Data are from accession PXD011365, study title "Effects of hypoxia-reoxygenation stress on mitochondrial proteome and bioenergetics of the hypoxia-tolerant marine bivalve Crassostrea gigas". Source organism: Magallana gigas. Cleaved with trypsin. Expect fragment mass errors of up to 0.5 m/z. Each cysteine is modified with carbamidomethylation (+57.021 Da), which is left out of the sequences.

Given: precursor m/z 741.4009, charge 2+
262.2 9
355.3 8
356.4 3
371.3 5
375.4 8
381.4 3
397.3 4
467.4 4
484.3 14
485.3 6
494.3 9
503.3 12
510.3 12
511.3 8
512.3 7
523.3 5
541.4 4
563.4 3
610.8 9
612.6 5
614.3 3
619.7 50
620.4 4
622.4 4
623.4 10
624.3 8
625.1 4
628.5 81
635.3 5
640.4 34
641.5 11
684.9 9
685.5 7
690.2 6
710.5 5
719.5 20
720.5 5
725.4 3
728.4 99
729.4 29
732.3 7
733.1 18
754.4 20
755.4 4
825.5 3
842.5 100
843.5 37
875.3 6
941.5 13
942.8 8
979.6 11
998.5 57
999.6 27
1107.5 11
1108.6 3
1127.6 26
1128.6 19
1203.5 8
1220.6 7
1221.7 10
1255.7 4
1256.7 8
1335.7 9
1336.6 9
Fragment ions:
262.2 → y(2)
375.4 → y(3)
503.3 → y(4)
728.4 → y(6)
842.5 → y(7)
941.5 → y(8)
998.5 → y(9)
1127.6 → y(10)
1255.7 → y(11)
628.5 → y(11)++
684.9 → y(12)++
355.3 → b(3)
484.3 → b(4)
541.4 → b(5)
640.4 → b(6)
754.4 → b(7)
979.6 → b(9)
1107.5 → b(10)
1220.6 → b(11)
1335.7 → b(12)
614.3 → y(5)-NH3
710.5 → y(6)-H2O
825.5 → y(7)-NH3
467.4 → b(4)-NH3
523.3 → b(5)-H2O
622.4 → b(6)-H2O
623.4 → b(6)-NH3
732.3 → prec-H2O++
641.5 → b(6) 13C
729.4 → y(6) 13C
755.4 → b(7) 13C
843.5 → y(7) 13C
999.6 → y(9) 13C
1108.6 → b(10) 13C
1128.6 → y(10) 13C
1336.6 → b(12) 13C
Sequence: LLQEGVNPQQLDK
Posterior probability: 99%
Modifications: none | Molecular formula: C64H108N18O22 | Monoisotopic mass: 1480.7886 Da | Share of listed intensity explained: 75% | Backbone bonds with an ion: 11 of 12 | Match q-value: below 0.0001 | Order not fixed by the main ion series: P8-Q9